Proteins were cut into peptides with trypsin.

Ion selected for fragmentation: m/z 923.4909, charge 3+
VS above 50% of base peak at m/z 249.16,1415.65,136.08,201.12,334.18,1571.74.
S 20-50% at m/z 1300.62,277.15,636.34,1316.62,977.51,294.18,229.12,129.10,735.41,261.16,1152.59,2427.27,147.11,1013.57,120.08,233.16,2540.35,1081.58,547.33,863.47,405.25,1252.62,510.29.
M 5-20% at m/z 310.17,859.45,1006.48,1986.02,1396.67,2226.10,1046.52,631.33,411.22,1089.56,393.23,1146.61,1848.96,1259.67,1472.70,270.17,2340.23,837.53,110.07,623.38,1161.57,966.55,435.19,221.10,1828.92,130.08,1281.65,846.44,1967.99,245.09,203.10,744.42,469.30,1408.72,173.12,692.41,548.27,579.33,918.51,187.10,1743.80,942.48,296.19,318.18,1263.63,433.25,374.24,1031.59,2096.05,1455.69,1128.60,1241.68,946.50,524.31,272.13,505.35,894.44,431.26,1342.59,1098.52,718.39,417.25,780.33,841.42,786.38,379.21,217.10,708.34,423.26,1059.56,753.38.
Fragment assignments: y1 147.11, y2 310.17, y3 423.26, y4 510.29, y5 623.38, y8 966.55, y9 1081.58, y11 1281.65, y12 1396.67, y16 1848.96, y17 1986.02, y20 2340.23, y21 2427.27, y22 2540.35, b2 229.12, b10 1146.61, y3-H2O 405.25, y11-H2O 1263.63, y17-H2O 1967.99, y18-H2O 2096.05, b5-H2O 524.31, b10-H2O 1128.60, b11-H2O 1241.68, b13-H2O^2 735.41, a2 201.12, int(LQH) 379.21, immonium H 110.07, immonium Y 136.08
Top hit: EVLSLLQHPELLDEADETLLSLYK - very strong, 99%
Chemical formula: C125H202N28O42 | Calculated monoisotopic mass: 2767.4531 Da | Backbone bonds with an ion: 15 of 23 | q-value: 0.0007 | Neutral mass: 2767.451 Da | Order taken from the database: E1-V2, L5-Q7, P9-E10, E14-A15, E17-L19
Likely interfering peptide: LFLGVYFM(ox)DQIEAGVK, charge 2, m/z 923.48; its peaks: b2 261.16, b3 374.24, y7 744.42, y8 859.45, y9 1006.48, y11 1316.62, b12 1472.70